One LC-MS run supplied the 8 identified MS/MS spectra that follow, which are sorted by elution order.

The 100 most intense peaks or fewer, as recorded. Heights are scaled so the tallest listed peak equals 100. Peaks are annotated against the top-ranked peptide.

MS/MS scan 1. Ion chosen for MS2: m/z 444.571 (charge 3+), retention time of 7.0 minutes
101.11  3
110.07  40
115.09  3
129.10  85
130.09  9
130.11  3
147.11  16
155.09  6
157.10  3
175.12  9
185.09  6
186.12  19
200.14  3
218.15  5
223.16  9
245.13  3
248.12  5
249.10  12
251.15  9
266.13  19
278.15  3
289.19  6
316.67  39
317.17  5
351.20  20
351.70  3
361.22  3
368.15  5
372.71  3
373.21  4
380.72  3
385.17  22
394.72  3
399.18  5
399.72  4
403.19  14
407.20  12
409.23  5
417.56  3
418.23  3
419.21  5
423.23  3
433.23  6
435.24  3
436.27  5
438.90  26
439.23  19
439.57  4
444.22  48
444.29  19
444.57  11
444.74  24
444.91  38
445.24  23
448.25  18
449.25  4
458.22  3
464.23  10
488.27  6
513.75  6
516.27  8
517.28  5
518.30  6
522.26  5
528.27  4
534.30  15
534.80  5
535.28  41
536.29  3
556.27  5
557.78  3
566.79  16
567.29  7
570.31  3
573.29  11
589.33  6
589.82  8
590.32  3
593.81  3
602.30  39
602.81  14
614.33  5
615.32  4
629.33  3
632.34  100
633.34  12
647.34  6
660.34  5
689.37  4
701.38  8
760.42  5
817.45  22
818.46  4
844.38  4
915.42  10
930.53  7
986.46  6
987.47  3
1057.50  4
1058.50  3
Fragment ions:
147.11,y1
218.15,y2
289.19,y3
566.79,y11^2
602.30,y12^2
200.14,b2
522.26,b10^2
557.78,b11^2
129.10,y1-H2O
130.09,y1-NH3
513.75,b10-NH3^2
101.11,a1
438.90,prec-NH3^3
444.57,prec^3
130.11,y1-H2O M+1
439.23,prec-NH3^3 M+1
439.57,prec-NH3^3 M+2
567.29,y11^2 M+1
602.81,y12^2 M+1
Proposed sequence: KAGAERVSEDAAK [90%]

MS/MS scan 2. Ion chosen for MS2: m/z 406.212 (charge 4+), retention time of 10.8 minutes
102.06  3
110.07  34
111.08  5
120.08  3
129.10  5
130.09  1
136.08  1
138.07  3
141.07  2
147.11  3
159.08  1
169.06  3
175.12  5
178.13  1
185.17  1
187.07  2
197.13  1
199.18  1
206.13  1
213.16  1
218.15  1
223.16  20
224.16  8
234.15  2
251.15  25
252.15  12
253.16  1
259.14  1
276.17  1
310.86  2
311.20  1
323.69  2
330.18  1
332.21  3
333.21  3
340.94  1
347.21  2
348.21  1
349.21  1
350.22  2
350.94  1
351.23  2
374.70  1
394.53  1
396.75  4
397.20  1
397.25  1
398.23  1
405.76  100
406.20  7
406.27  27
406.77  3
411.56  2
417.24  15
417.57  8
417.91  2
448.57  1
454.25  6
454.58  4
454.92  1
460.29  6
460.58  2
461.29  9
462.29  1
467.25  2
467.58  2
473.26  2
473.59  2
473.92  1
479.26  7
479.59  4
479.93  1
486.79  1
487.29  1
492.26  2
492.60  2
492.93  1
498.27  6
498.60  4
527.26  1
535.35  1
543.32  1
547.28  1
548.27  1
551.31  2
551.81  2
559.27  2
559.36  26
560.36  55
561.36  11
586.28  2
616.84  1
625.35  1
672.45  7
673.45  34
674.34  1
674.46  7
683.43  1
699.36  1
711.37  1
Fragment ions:
175.12,y1
323.69,y5^2
310.86,y7^3
398.23,y9^3
625.35,y10^2
417.24,y10^3
479.26,y12^3
498.27,y13^3
187.07,b2
616.84,y10-NH3^2
169.06,b2-H2O
102.06,a1
159.08,a2
120.08,Imm-F
311.20,y7^3 M+1
417.57,y10^3 M+1
417.91,y10^3 M+2
479.59,y12^3 M+1
479.93,y12^3 M+2
498.60,y13^3 M+1
Proposed sequence: EGGEGFDRKPAFRR [90%]

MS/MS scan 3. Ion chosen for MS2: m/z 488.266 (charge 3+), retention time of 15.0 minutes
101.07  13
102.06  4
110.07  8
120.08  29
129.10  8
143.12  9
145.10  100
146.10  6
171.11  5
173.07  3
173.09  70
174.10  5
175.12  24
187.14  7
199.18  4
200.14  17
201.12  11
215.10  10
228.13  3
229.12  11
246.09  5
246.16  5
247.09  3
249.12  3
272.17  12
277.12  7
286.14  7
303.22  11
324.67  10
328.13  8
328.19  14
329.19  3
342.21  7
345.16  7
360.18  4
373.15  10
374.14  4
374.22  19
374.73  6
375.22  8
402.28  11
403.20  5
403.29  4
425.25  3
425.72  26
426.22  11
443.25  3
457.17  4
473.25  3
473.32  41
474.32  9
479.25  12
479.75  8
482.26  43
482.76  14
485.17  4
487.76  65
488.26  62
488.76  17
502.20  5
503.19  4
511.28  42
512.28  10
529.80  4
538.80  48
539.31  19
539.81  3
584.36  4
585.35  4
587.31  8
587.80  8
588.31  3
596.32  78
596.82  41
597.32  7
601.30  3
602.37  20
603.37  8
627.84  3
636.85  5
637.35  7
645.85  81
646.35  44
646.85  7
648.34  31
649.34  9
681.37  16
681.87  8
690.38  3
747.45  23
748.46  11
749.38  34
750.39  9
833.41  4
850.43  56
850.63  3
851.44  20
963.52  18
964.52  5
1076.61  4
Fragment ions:
175.12,y1
246.16,y2
511.28,y4
648.34,y5
324.67,y5^2
749.38,y6
850.43,y7
425.72,y7^2
963.52,y8
482.26,y8^2
1076.61,y9
538.80,y9^2
596.32,y10^2
645.85,y11^2
681.37,y12^2
173.09,b2
833.41,y7-NH3
473.25,y8-H2O^2
529.80,y9-H2O^2
587.31,y10-H2O^2
587.80,y10-NH3^2
636.85,y11-H2O^2
145.10,a2
488.26,prec^3
143.12,internal AV-CO
171.11,internal AV
201.12,internal DL-CO
215.10,internal VD
229.12,internal DL
286.14,internal AVD
328.19,internal VDL
342.21,internal DLL
443.25,internal DLLT
101.07,Imm-Q
110.07,Imm-H
146.10,a2 M+1
174.10,b2 M+1
329.19,internal VDL M+1
426.22,y7^2 M+1
482.76,y8^2 M+1
512.28,y4 M+1
539.31,y9^2 M+1
539.81,y9^2 M+2
588.31,y10-NH3^2 M+1
596.82,y10^2 M+1
597.32,y10^2 M+2
637.35,y11-H2O^2 M+1
646.35,y11^2 M+1
646.85,y11^2 M+2
649.34,y5 M+1
681.87,y12^2 M+1
750.39,y6 M+1
851.44,y7 M+1
964.52,y8 M+1
Proposed sequence: TAVDLLTTHHQAR [99%]

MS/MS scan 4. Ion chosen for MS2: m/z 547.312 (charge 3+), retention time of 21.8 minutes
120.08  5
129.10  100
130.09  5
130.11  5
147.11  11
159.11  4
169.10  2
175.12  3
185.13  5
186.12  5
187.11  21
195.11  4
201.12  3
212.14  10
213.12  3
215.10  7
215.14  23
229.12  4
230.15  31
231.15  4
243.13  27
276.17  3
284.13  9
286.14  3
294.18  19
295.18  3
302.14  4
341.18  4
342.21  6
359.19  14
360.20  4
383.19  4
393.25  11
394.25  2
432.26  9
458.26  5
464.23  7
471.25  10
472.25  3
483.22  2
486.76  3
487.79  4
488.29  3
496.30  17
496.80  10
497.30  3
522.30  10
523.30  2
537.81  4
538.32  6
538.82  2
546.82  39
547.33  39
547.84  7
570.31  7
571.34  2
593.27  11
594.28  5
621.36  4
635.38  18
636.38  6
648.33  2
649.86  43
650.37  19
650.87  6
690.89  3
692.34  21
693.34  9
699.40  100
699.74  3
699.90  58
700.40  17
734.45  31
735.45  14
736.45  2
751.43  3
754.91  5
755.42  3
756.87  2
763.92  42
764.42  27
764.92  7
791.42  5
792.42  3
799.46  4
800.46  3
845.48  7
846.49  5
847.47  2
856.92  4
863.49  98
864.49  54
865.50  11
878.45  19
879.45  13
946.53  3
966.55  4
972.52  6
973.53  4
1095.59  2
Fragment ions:
175.12,y1
432.26,y4
648.33,y6
972.52,y9
486.76,y9^2
621.36,y11^2
649.86,y12^2
699.40,y13^2
763.92,y14^2
243.13,b2
342.21,b3
690.89,y13-NH3^2
754.91,y14-H2O^2
487.79,b9-H2O^2
538.32,b10-H2O^2
215.14,a2
286.14,internal EVG
488.29,b9-H2O^2 M+1
538.82,b10-H2O^2 M+1
650.37,y12^2 M+1
650.87,y12^2 M+2
699.90,y13^2 M+1
700.40,y13^2 M+2
755.42,y14-H2O^2 M+1
764.42,y14^2 M+1
764.92,y14^2 M+2
973.53,y9 M+1
Proposed sequence: IEVGLRPQVTDTVGR [99%]
Likely co-fragmented peptide: TKEVLEVFK, 2+, precursor 546.82. Ions: y1 147.11, b2 230.15, y2 294.18, b3 359.19, y3 393.25, b4 458.26, y4 522.30, y5 635.38, y6 734.45, b7 799.46, y7 863.49, b8 946.53

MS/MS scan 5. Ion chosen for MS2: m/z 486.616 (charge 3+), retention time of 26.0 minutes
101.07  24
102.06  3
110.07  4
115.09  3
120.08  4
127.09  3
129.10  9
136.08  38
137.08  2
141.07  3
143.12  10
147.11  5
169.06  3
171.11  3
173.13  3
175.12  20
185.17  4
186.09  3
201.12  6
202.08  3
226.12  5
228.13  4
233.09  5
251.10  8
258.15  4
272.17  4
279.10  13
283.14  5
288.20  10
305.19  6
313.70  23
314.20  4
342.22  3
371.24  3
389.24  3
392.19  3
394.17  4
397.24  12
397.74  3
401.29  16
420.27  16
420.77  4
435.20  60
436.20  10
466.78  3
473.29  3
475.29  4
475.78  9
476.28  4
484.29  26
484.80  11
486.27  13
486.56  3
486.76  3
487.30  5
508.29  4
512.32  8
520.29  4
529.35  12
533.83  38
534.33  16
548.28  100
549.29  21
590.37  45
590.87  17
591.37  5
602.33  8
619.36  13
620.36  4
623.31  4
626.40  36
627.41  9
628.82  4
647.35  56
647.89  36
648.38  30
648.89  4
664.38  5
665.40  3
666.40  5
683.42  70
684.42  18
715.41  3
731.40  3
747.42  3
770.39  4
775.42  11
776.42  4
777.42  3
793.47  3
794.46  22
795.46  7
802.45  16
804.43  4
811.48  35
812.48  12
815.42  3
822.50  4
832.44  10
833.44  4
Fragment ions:
175.12,y1
288.20,y2
401.29,y3
529.35,y4
626.40,y5
313.70,y5^2
683.42,y6
342.22,y6^2
811.48,y7
512.32,y9^2
435.20,b3
548.28,b4
647.35,b5
775.42,b6
832.44,b7
305.19,y5-NH3^2
666.40,y6-NH3
794.46,y7-NH3
520.29,a4
619.36,a5
747.42,a6
186.09,internal QG
226.12,internal PQ
228.13,internal VQ
251.10,internal YD-CO
279.10,internal YD
283.14,internal QGP
392.19,internal YDI
101.07,Imm-Q
136.08,Imm-Y
137.08,Imm-Y M+1
314.20,y5^2 M+1
436.20,b3 M+1
549.29,b4 M+1
620.36,a5 M+1
627.41,y5 M+1
684.42,y6 M+1
776.42,b6 M+1
777.42,b6 M+2
795.46,y7-NH3 M+1
812.48,y7 M+1
833.44,b7 M+1
Proposed sequence: RYDIVQGPQLLR [99%]

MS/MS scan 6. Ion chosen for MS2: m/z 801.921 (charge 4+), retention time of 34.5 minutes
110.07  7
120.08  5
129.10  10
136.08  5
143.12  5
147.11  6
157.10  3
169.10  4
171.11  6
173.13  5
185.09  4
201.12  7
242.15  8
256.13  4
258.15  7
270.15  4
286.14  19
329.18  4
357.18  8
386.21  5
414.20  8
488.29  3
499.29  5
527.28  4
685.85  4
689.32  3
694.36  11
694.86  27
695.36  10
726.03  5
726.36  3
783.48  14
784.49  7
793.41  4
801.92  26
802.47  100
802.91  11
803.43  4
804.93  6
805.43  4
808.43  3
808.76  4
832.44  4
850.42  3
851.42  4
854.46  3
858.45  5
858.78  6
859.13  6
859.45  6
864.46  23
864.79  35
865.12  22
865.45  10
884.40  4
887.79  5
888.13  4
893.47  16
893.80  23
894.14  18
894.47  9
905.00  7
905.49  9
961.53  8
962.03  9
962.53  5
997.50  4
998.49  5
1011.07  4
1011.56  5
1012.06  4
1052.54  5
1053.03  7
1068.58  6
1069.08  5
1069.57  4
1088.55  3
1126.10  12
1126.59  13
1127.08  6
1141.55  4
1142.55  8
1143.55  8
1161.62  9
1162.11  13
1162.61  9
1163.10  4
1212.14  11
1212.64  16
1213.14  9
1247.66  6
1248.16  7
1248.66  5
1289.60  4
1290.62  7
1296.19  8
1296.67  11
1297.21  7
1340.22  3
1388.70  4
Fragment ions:
147.11,y1
488.29,y5
804.93,y15^2
854.46,y16^2
905.00,y17^2
961.53,y18^2
1011.07,y19^2
1068.58,y20^2
1126.10,y21^2
1161.62,y22^2
1212.14,y23^2
808.43,y23^3
1247.66,y24^2
1296.19,y25^2
864.46,y25^3
893.47,y26^3
1011.56,y30^3
286.14,b3
357.18,b4
414.20,b5
527.28,b6
129.10,y1-H2O
201.12,y2-NH3
258.15,a3
329.18,a4
386.21,a5
499.29,a6
801.92,prec^4
242.15,internal GLA
256.13,internal SPA
270.15,internal PAT
110.07,Imm-H
805.43,y15^2 M+1
864.79,y25^3 M+1
865.12,y25^3 M+2
865.45,y25^3 M+3
893.80,y26^3 M+1
894.14,y26^3 M+2
894.47,y26^3 M+3
962.03,y18^2 M+1
962.53,y18^2 M+2
1069.08,y20^2 M+1
1126.59,y21^2 M+1
1127.08,y21^2 M+2
1162.11,y22^2 M+1
1162.61,y22^2 M+2
1163.10,y22^2 M+3
1212.64,y23^2 M+1
1213.14,y23^2 M+2
1248.16,y24^2 M+1
1248.66,y24^2 M+2
Proposed sequence: DGLAGISPATADDVLTVHDRINGTDLVAQAAK [99%]

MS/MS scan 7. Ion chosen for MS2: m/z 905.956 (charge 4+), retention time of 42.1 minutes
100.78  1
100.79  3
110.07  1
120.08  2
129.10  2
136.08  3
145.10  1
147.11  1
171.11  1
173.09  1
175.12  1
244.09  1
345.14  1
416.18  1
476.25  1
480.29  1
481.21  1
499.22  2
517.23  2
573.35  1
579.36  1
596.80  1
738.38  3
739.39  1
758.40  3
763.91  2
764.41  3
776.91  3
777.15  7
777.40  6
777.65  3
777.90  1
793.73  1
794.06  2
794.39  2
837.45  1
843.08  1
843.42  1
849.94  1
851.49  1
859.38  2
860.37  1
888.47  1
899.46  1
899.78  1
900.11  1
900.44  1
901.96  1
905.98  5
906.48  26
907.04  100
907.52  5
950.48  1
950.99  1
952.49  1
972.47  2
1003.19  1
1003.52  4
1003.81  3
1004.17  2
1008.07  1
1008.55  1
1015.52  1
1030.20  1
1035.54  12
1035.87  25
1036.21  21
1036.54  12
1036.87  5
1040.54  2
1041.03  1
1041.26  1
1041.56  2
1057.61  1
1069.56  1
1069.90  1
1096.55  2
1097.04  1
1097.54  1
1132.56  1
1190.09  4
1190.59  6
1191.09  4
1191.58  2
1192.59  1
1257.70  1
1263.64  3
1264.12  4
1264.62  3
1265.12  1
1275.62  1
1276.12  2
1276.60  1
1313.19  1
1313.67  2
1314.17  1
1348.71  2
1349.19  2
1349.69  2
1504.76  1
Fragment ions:
175.12,y1
476.25,y4
763.91,y13^2
849.94,y15^2
1040.54,y18^2
1190.09,y21^2
793.73,y21^3
1263.64,y22^2
1348.71,y24^2
899.46,y24^3
1003.19,y27^3
1035.54,y28^3
173.09,b2
416.18,b5
517.23,b6
1132.56,y20-H2O^2
499.22,b6-H2O
145.10,a2
244.09,internal GGE
345.14,internal TGGE
480.29,internal PPTIA
579.36,internal PPTIAV
110.07,Imm-H
120.08,Imm-F
764.41,y13^2 M+1
1003.52,y27^3 M+1
1035.87,y28^3 M+1
1036.21,y28^3 M+2
1036.54,y28^3 M+3
1190.59,y21^2 M+1
1191.09,y21^2 M+2
1191.58,y21^2 M+3
Proposed sequence: ATGGETPPTIAVFPSDHMLGDIPRWQAALDEATR [90%]

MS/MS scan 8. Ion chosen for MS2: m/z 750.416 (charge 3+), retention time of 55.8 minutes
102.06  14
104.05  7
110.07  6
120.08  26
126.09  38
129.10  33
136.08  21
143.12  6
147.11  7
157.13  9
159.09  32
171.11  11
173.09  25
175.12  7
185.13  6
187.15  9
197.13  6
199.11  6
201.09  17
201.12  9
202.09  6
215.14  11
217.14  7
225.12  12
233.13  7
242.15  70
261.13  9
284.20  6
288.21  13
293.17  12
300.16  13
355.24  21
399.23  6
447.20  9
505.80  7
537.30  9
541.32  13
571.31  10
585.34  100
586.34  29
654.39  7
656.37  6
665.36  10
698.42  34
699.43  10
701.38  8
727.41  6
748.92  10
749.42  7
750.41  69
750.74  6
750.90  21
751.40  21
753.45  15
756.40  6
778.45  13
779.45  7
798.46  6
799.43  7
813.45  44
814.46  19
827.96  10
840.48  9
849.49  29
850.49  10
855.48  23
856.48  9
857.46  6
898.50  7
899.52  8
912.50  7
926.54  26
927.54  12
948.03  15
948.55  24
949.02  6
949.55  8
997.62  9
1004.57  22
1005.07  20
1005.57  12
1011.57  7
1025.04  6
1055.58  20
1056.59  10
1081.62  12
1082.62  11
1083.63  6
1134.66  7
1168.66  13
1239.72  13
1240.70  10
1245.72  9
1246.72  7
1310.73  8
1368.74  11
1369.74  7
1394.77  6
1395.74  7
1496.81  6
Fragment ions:
147.11,y1
537.30,y5
665.36,y6
778.45,y7
849.49,y8
948.55,y9
1134.66,y10
1394.77,y12
171.11,b2
284.20,b3
541.32,b5
756.40,b7
855.48,b8
129.10,y1-H2O
201.12,y2-NH3
143.12,a2
750.41,prec^3
120.08,Imm-F
136.08,Imm-Y
159.09,Imm-W
779.45,y7 M+1
850.49,y8 M+1
949.55,y9 M+1
Proposed sequence: VALWATNVPYWVALQFATAK [99%]

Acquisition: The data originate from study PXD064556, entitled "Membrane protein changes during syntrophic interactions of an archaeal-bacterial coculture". Species in the dataset: Nitratidesulfovibrio vulgaris str. Hildenborough and Methanococcus maripaludis S2. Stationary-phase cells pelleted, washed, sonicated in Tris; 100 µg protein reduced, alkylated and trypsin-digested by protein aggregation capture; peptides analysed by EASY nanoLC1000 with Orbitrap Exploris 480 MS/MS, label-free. Conditions of this sample: material: whole cells; medium: CCMA medium, anaerobic, 37 °C; time: stationary phase. The digesting enzyme was trypsin. The instrument in this experiment was Orbitrap Exploris 480; ions were fragmented by HCD.